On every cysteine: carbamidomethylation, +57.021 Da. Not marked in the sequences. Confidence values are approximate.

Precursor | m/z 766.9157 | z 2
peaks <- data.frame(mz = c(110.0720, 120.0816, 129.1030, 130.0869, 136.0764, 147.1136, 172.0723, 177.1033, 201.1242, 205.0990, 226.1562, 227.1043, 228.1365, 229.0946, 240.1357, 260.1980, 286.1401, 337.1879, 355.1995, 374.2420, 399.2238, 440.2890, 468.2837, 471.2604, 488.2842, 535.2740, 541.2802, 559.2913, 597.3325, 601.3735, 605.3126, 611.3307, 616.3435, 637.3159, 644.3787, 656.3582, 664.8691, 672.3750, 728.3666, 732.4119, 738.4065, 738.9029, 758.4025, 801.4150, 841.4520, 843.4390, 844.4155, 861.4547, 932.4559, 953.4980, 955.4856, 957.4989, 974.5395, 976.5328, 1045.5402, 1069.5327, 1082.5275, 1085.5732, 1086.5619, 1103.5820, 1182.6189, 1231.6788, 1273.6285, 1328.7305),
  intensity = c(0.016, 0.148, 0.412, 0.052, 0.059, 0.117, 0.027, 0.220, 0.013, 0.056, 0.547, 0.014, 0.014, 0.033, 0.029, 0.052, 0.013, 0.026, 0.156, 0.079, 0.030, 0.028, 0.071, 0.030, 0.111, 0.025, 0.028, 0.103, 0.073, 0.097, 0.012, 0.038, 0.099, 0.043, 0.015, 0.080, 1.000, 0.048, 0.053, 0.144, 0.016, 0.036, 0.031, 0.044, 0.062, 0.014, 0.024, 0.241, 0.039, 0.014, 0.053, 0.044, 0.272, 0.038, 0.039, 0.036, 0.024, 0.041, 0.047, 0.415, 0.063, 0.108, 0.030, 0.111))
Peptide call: GFPKEIEMLNNLK (prob. 0.99)
Modifications: none
Theoretical neutral mass: 1531.8069 Da
Intensity explained: 87%
Bond coverage: 12 of 12
Species: Homo sapiens
Neutral mass: 1531.817 Da
Ions assigned: y11(2+) (664.8691) | PK internal (226.1562) | y9 (1103.5820) | y1-18 (129.1030) | y8 (974.5395) | y7 (861.4547) | a2 (177.1033) | PKE internal (355.1995) | immonium F (120.0816) | y6 (732.4119) | y1 (147.1136) | y11 (1328.7305) | y4 (488.2842) | y10 (1231.6788) | b5 (559.2913) | y10(2+) (616.3435) | y5 (601.3735) | y11-17(2+) (656.3582) | y3 (374.2420) | PKEI internal (468.2837) | b2 (205.0990) | PKEIEM internal (728.3666) | y2 (260.1980) | y1-17 (130.0869) | b6 (672.3750) | y9-17 (1086.5619) | b7 (801.4150) | b11(2+) (637.3159) | y9-18 (1085.5732) | b9 (1045.5402) | b8 (932.4559) | NN internal (229.0946) | prec-17(2+) (758.4025) | y4-17 (471.2604) | b11 (1273.6285) | b5-18 (541.2802) | PKE-18 internal (337.1879) | y12(2+) (738.4065) | a6 (644.3787) | y7-18 (843.4390) | LN internal (228.1365)

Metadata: This sample is of Homo sapiens origin. Sample conditions: extract: whole proteome; method: triplex SILAC (light/medium/heavy), basic reversed-phase fractionation, Q Exactive; silac mix: light DMSO, medium lenalidomide 1 uM, heavy lenalidomide 10 uM; fraction: 15. Protease used: trypsin. Precursor fragmentation: HCD.